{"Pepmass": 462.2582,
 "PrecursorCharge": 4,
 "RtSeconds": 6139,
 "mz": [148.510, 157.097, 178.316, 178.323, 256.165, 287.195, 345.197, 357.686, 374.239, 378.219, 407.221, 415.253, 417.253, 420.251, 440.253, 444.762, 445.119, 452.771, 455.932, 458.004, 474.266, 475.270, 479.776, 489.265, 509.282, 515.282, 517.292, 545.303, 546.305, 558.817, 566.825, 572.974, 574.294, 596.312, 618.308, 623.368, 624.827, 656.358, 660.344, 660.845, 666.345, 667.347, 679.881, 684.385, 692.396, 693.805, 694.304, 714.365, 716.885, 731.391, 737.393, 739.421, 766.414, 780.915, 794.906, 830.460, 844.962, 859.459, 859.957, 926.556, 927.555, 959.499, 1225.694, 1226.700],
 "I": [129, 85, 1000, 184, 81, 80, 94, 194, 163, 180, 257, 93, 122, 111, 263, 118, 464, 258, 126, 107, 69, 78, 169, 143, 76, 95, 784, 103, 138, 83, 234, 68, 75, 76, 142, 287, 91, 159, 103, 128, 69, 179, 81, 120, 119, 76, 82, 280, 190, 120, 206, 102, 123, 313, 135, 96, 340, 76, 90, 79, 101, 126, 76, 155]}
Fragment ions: 256.165 -> int(AAL) | 287.195 -> z2 | 345.197 -> y9+++ | 357.686 -> b6++ | 374.239 -> c3 | 378.219 -> y10+++ | 407.221 -> b7++ | 415.253 -> z3 | 417.253 -> y7++ | 444.762 -> z8++ | 452.771 -> y8++ | 458.004 -> precursor-NH3++++ | 489.265 -> c4 | 509.282 -> z9++ | 517.292 -> y9++ | 558.817 -> z10++ | 566.825 -> y10++ | 572.974 -> z15+++ | 618.308 -> c5 | 623.368 -> y11++ | 624.827 -> c11++ | 660.344 -> c12++ | 660.845 -> c12++ iso1 | 679.881 -> z12++ | 714.365 -> b6 | 716.885 -> c13++ | 731.391 -> c6 | 737.393 -> z13++ | 780.915 -> c14++ | 794.906 -> z14++ | 830.460 -> c7 | 844.962 -> c15++ | 959.499 -> c8
Ranking:
  LKDDELVEAFAALQKR (confidence 0.99)
Modifications: none; Formula: C82H136N22O26; Calculated monoisotopic mass: 1844.9996 Da; Mass error: +2.2 ppm; Bond coverage: 14 of 15; Measured neutral mass: 1845.004 Da; Stretches of unproven order: F10-A11

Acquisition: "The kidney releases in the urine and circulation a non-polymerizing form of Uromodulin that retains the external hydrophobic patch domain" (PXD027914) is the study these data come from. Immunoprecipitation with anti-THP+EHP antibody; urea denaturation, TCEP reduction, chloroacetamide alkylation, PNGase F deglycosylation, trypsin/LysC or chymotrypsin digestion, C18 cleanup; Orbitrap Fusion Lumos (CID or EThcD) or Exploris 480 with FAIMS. Experimental condition: organism: Homo sapiens; method: Orbitrap Fusion Lumos, trypsin digest, EThcD. Proteolysis was carried out with trypsin. MS/MS fragmentation: EThcD.